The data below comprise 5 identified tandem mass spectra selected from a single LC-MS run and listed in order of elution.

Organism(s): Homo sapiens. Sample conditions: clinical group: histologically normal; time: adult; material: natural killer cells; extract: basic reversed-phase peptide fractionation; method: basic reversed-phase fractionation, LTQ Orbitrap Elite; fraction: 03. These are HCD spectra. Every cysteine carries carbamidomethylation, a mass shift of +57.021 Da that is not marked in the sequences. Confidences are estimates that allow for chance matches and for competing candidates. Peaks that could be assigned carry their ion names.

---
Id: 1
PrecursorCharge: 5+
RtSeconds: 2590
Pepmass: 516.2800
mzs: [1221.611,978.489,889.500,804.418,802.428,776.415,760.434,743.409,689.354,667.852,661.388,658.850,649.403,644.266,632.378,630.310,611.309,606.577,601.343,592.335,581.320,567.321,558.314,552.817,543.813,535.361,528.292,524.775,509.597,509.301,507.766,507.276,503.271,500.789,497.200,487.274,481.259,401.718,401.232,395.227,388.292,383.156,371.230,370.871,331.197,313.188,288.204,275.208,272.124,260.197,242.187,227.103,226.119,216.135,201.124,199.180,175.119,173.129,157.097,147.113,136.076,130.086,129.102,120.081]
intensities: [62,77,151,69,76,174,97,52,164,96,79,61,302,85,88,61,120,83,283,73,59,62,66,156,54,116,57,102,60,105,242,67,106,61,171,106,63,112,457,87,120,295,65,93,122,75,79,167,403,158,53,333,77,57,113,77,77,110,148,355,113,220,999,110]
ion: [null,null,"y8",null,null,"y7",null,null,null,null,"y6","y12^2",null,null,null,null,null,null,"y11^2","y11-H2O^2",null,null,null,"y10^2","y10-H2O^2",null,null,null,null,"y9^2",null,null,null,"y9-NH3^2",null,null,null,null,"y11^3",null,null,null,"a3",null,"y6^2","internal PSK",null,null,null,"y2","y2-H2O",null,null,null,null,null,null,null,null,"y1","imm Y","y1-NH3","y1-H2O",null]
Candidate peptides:
1. (+42.01)-LDKIRYESLTDPSKLDSGKELK, very likely
Calculated mass: 2576.3697 Da
Error: -2.4 ppm
Intensity explained: 42%

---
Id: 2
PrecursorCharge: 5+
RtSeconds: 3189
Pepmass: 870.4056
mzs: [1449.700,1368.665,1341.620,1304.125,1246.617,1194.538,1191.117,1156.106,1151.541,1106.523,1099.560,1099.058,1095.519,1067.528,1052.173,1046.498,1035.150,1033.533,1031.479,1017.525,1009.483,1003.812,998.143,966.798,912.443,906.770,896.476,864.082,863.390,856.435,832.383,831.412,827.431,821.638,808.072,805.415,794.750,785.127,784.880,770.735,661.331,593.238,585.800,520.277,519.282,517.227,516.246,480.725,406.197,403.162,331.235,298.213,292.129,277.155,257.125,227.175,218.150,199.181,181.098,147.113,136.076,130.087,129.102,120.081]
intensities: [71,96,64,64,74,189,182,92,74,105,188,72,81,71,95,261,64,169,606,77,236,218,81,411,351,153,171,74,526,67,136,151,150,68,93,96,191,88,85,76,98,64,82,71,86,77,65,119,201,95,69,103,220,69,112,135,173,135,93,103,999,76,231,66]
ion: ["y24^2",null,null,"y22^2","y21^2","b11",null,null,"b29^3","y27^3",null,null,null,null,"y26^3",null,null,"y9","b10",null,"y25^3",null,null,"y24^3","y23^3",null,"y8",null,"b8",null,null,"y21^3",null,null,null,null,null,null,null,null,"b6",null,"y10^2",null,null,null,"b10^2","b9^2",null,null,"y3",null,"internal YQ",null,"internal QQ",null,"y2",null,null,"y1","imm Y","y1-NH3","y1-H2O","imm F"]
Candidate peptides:
1. (+43.01)-GVFKGESDPAYQQYQDAANNLREDYKFHHTFSTEIAK, very likely
Calculated mass: 4347.0257 Da
Error: -7.8 ppm
Intensity explained: 59%

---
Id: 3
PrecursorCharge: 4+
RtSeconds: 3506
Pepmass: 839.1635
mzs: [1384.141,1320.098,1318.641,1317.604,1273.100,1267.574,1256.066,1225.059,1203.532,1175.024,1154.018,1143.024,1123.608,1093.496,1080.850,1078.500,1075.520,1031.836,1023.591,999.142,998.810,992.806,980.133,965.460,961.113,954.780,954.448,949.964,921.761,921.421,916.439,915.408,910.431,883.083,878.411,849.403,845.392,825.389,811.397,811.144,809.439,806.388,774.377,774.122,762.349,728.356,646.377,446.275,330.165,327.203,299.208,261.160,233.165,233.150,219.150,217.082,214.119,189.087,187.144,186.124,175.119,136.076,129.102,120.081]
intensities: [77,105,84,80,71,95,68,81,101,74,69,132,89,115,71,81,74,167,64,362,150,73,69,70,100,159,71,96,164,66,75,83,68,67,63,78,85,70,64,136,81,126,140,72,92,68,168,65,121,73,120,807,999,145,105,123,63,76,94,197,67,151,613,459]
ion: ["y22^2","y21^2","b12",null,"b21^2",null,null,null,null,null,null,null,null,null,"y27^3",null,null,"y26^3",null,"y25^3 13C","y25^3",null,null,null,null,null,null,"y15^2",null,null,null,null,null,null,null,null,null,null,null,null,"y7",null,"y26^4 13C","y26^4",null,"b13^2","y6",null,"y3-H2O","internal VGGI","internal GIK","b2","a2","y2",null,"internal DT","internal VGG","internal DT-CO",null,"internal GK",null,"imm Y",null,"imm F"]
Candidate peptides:
1. LFVGGIKEDTEEHHLRDYFEEYGKIDTI, very likely
Calculated mass: 3352.6252 Da
Error: -0.1 ppm
Intensity explained: 57%

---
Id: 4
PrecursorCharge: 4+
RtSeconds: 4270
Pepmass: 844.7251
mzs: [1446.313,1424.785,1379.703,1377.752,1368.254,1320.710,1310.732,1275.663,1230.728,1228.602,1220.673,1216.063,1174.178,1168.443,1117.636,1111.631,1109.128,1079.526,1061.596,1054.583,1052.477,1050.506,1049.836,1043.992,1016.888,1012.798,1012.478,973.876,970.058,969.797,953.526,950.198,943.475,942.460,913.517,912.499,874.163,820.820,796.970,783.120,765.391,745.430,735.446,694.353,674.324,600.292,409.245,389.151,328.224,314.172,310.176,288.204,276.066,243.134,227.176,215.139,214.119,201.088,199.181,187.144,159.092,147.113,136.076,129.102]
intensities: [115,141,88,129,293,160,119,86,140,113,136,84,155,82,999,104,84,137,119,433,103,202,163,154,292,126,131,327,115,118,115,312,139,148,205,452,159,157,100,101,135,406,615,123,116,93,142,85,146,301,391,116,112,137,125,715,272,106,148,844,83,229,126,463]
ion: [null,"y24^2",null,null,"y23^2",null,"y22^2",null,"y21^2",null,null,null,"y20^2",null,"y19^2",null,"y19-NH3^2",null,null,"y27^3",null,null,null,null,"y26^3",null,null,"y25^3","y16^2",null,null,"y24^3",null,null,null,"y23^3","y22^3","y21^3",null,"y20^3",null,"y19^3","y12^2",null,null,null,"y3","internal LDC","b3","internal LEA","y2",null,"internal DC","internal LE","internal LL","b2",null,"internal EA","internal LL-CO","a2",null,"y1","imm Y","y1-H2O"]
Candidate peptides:
1. TLLEALDCILPPTRPTDKPLRLPLQDVYK, near certain
Calculated mass: 3374.8636 Da
Error: +2.3 ppm
Intensity explained: 70%

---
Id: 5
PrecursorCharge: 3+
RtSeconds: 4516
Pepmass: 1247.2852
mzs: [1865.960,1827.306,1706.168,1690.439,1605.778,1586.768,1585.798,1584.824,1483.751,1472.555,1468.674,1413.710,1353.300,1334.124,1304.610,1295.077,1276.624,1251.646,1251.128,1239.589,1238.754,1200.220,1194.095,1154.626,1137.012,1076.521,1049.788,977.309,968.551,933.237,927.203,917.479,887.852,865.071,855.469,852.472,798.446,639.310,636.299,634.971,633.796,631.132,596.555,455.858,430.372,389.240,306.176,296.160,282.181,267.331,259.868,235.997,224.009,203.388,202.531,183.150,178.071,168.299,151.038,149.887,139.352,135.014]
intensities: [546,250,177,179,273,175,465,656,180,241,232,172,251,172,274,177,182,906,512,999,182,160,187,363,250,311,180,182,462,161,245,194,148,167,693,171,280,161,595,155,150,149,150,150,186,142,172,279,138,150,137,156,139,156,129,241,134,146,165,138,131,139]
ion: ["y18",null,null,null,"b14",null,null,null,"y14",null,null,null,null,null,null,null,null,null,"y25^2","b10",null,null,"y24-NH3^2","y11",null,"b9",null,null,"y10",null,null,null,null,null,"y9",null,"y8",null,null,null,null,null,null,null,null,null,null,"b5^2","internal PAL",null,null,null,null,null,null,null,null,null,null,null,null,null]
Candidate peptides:
1. KSDLFQEDLYPPTAGPDPALTAEEWLGGRDAGPLL, very likely
Calculated mass: 3738.8417 Da
Error: -2.1 ppm
Intensity explained: 33%